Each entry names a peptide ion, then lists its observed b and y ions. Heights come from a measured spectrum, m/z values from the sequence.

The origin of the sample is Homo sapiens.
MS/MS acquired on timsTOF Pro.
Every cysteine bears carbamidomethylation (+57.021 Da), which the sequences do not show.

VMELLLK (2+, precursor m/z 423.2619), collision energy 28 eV
231.116	573	b2+
260.197	522	y2+
360.159	623	b3+
373.281	999	y3+
486.365	598	y4+
615.408	617	y5+
746.448	611	y6+

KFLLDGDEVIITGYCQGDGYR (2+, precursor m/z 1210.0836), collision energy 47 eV
395.204	583	y3+
1017.525	742	b9+
1075.426	999	y9+
1176.474	761	y10+
1289.558	653	y11+

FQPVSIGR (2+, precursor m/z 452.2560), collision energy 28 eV
232.140	199	y2+
276.134	254	b2+
432.257	160	y4+
531.325	472	y5+
628.378	999	y6+
756.436	152	y7+

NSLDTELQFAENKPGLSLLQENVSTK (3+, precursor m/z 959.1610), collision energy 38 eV
315.166	218	b3+
430.193	280	b4+
531.241	321	b5+
548.304	134	y5+
616.348	463	y11++
660.284	260	b6+
677.346	344	y6+
693.385	999	y13++
773.368	364	b7+
805.405	268	y7+
878.976	394	y16++
901.426	80	b8+
914.494	452	y17++
918.489	429	y8+
988.028	333	y18++
1031.573	245	y9+
1036.039	517	b19++
1048.495	172	b9+
1052.058	180	y19++
1100.068	589	b20++
1108.600	210	y20++
1119.532	191	b10+
1164.589	256	b21++
1173.121	203	y21++
1223.645	287	y22++
1248.574	80	b11+
1281.158	214	y23++
1337.700	226	y24++

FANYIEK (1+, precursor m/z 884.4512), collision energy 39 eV
333.156	312	b3+
496.219	999	b4+
609.303	573	b5+
666.346	518	y5+
737.383	440	y6+
738.346	188	b6+

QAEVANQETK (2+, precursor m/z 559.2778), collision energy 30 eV
248.160	999	y2+
329.146	302	b3+
505.262	633	y4+
619.305	417	y5+
690.342	525	y6+
789.410	668	y7+
918.453	359	y8+
989.490	137	y9+

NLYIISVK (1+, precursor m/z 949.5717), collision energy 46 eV
391.198	950	b3+
446.297	999	y4+
504.282	746	b4+
559.381	500	y5+
617.366	709	b5+
704.398	426	b6+
722.445	469	y6+

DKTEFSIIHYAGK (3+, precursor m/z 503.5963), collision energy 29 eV
244.129	81	b2+
275.171	188	y3+
288.150	247	y5++
344.692	429	y6++
345.177	169	b3+
438.235	384	y4+
444.751	181	y8++
474.219	166	b4+
518.285	238	y9++
536.277	159	b9++
575.294	999	y5+
582.806	194	y10++
621.288	166	b5+
633.330	286	y11++
653.327	157	b11++
688.378	701	y6+
708.320	267	b6+
801.462	59	y7+
821.404	220	b7+
888.494	416	y8+
934.488	292	b8+
1035.562	235	y9+
1071.547	64	b9+
1164.605	19	y10+

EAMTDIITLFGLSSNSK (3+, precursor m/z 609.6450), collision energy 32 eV
348.188	655	y3+
435.220	420	y4+
522.252	453	y5+
548.202	339	b5+
661.286	328	b6+
692.357	999	y7+
774.370	349	b7+
839.426	622	y8+
875.418	480	b8+
1053.557	349	y10+

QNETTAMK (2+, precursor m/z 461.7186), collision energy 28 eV
349.190	318	y3+
450.238	880	y4+
551.286	244	y5+
645.284	170	b6+
680.328	414	y6+
794.371	999	y7+

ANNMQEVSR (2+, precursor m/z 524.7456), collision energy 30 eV
300.130	723	b3+
361.219	638	y3+
490.262	539	y4+
618.321	486	y5+
749.361	624	y6+
787.340	486	b7+
863.404	999	y7+